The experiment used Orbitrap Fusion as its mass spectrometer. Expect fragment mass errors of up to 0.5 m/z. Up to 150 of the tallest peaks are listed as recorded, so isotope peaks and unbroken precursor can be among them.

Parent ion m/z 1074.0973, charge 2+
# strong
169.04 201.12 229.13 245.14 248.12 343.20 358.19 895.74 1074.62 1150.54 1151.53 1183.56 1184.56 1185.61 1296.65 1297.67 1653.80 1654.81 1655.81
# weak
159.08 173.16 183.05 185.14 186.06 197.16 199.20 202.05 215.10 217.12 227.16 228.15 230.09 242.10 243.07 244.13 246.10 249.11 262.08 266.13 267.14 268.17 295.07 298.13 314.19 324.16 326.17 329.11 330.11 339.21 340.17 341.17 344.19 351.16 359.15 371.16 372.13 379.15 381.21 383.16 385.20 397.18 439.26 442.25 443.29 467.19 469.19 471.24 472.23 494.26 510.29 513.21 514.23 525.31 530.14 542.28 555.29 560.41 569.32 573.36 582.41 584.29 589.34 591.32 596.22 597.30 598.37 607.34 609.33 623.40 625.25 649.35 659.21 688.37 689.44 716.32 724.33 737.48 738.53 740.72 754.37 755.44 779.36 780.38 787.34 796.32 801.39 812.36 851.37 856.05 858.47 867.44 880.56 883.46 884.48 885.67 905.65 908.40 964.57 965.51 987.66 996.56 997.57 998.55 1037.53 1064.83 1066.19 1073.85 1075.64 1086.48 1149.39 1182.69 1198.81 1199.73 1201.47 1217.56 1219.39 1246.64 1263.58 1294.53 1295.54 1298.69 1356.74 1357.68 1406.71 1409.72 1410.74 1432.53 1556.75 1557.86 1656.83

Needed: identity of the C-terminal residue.
Arginine (R)

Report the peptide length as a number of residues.
Length: 19 residues.

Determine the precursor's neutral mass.
By the relation M = (m/z − 1.00728) × 2, M is 2146.180 Da.

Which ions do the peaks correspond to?
y1+ +R(+10.01) 185.14; y2+ +G 242.10; y3+ +P 339.21; y5+ +SV 525.31; y6+ +Y 688.37; y7+ +V 787.34; y8+ +A 858.47; y10+ +VE 1086.48; y11+ +P 1183.56; y12+ +L 1296.65; y13+ +L 1409.72; y14+ +F 1556.75; y15+ +P 1653.80; y16++ +K(+8.01) 895.74; b2+ +DL 229.13; b3+ +E 358.19; b4+ +K(+8.01) 494.26; b5+ +P 591.32; b7+ +FL 851.37; b8+ +L 964.57; b5-H2O+ 573.36; a2+ 201.12; y11+ isotope 1184.56; y12+ isotope 1297.67; y13+ isotope 1410.74; y14+ isotope 1557.86; y15+ isotope 1654.81

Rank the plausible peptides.
DLEK(+8.01)PFLLPVEAVYSVPGR(+10.01) (confidence 0.99)

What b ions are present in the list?
b2, b3, b4, b5, b7 and b8.

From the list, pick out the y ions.
y1, y2, y3, y5, y6, y7, y8, y10, y11, y12, y13, y14, y15 and y16.

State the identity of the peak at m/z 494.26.
You are looking at b4+ at m/z 494.26, which corresponds to the first 4 residues (DLEK), charge 1+.

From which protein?
Elongation factor Tu, mitochondrial (TUFM, P49411), residues 256 to 274.